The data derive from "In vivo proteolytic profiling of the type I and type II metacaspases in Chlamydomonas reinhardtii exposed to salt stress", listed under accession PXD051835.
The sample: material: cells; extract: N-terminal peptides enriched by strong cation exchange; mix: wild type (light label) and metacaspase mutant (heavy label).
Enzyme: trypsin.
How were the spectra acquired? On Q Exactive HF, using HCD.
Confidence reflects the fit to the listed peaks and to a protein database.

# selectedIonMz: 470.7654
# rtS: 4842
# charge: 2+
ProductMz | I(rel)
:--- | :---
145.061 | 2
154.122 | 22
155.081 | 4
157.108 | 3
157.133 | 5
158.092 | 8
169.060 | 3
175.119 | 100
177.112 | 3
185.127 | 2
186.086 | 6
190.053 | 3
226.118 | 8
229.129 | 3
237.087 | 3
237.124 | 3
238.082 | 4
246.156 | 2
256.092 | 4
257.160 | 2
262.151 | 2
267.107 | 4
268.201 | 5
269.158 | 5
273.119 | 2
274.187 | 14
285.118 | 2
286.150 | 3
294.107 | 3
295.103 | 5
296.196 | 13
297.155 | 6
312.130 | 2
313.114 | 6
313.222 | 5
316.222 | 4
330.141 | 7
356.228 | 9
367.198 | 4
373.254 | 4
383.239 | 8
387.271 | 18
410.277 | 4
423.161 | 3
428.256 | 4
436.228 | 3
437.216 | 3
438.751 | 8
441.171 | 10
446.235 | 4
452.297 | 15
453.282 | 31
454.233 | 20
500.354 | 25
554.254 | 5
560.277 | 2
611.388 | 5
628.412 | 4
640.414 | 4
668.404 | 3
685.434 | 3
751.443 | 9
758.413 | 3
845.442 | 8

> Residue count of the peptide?
Length: 9 residues.

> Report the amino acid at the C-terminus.
R, that is, arginine.

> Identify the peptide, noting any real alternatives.
- [Gln->pyro-Glu]-QGSGQLLVR, 99%

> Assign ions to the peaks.
145.061 [int GS], 157.108 [y1-H2O+], 158.092 [y1-NH3+], 169.060 [b2+], 175.119 [y1+], 186.086 [int GQ], 238.082 [b3-H2O+], 256.092 [b3+], 257.160 [y2-NH3+], 273.119 [int SGQ], 274.187 [y2+], 285.118 [a4+], 295.103 [b4-H2O+], 313.114 [b4+], 330.141 [int GSGQ], 387.271 [y3+], 423.161 [b5-H2O+], 441.171 [b5+], 500.354 [y4+], 554.254 [b6+], 611.388 [y5-NH3+], 628.412 [y5+], 668.404 [y6-NH3+], 685.434 [y6+]

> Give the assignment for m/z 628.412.
m/z 628.412 is due to y5+, that is, the last 5 residues (QLLVR), charge 1+.

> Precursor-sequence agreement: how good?
The calculated m/z is 470.7642, so the error is +2.6 ppm.

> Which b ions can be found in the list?
b2, b3, b4, b5 and b6.